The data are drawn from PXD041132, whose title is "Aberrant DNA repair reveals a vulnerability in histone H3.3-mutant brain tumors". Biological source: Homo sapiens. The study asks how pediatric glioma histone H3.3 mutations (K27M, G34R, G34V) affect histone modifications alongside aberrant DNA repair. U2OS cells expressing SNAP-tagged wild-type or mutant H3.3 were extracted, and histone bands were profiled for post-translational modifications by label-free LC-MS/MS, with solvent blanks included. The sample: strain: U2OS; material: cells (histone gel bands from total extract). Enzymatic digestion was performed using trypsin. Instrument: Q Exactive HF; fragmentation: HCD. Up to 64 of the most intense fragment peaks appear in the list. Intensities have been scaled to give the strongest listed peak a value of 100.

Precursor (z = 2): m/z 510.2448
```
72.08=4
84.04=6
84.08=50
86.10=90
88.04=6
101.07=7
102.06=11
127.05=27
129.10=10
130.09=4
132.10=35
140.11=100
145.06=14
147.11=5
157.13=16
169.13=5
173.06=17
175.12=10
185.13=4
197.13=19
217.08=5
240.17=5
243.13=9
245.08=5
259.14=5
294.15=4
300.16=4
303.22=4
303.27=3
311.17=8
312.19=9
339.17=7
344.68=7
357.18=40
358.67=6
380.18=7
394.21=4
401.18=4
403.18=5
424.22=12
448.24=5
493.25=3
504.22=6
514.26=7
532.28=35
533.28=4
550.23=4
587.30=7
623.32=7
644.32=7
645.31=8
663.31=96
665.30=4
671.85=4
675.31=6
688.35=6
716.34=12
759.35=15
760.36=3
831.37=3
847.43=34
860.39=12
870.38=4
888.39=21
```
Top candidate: GDK[+56.0262]MRDEL
Match probability: 90%
PTMs: propionylation on K3 | Formula: C41H70N12O16S | Calculated monoisotopic mass: 1018.4753 Da | Cleavages seen: 5 of 7 | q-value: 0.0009 | From protein: Serpin H1 (SERPINH1, P50454) | Organism: Homo sapiens | Order not fixed by the main ion series: G1-D2, M4-R5
What each peak is: 663.31 [y5]; 86.10 [L/I immonium]; 357.18 [b3]; 132.10 [y1]; 847.43 [y6]; 888.39 [b7]; 173.06 [b2]; 759.35 [b6]; 145.06 [a2]; 424.22 [y6²⁺]; 860.39 [a7]; 102.06 [E immonium]; 243.13 [y2-H2O]; 644.32 [b5]; 339.17 [b3-H2O]; 514.26 [y4-H2O]; 587.30 [internal DK[+56.0262]MR]; 380.18 [b6²⁺]; 84.04 [E-H2O immonium]; 88.04 [D immonium]; 403.18 [internal MRD]; 245.08 [internal DE]; 217.08 [internal DE-CO]; 300.16 [internal DK[+56.0262]]; 870.38 [b7-H2O]; 401.18 [internal RDE]